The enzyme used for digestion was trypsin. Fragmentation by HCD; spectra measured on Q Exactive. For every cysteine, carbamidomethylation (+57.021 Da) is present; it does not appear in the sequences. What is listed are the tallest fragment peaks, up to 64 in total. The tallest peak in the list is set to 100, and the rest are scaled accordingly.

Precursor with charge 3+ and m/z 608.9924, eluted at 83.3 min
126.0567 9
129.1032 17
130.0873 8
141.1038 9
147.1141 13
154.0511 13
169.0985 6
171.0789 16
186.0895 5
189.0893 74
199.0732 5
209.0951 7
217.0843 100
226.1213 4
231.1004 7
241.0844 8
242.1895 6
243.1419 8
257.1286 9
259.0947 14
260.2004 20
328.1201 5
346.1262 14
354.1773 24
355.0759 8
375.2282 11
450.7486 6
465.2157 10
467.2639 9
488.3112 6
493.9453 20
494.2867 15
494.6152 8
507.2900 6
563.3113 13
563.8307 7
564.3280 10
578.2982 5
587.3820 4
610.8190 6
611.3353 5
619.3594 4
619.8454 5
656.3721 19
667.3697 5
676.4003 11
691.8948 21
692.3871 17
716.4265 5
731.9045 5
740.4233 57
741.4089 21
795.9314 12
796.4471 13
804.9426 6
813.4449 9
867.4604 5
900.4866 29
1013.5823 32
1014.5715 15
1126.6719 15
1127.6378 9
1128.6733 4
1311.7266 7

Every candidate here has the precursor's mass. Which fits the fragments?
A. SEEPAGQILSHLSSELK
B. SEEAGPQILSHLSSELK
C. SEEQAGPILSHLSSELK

SEEPAGQILSHLSSELK, labeled A. Match counts for b and y ions: 17 for A, 14 for B and 14 for C.

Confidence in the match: secure, 99%
Annotated peaks: y1-H2O (129.1032) | y1-NH3 (130.0873) | internal-PA-CO (141.1038) | y1 (147.1141) | internal-PA (169.0985) | internal-GQ (186.0895) | a2 (189.0893) | b2-H2O (199.0732) | b2 (217.0843) | internal-PAG (226.1213) | y2-H2O (242.1895) | internal-AGQ (257.1286) | y2 (260.2004) | b3-H2O (328.1201) | b3 (346.1262) | y8²⁺ (450.7486) | internal-PAGQI (467.2639) | y14³⁺ (493.9453) | y9²⁺ (507.2900) | y5 (563.3113) | y10²⁺ (563.8307) | y10²⁺+i (564.3280) | y11-NH3²⁺ (619.3594) | y12²⁺ (656.3721) | y6 (676.4003) | y13²⁺ (691.8948) | y14-NH3²⁺ (731.9045) | y14²⁺ (740.4233) | y15-H2O²⁺ (795.9314) | y15²⁺ (804.9426) | y7 (813.4449) | y8 (900.4866) | y9 (1013.5823) | y10 (1126.6719) | y12 (1311.7266)
Probably mixed in: EELEEVIKDI, charge 2, m/z 608.83; its peaks: b2 (259.0947) | y3 (375.2282) | y4 (488.3112) | y5 (587.3820) | y6 (716.4265)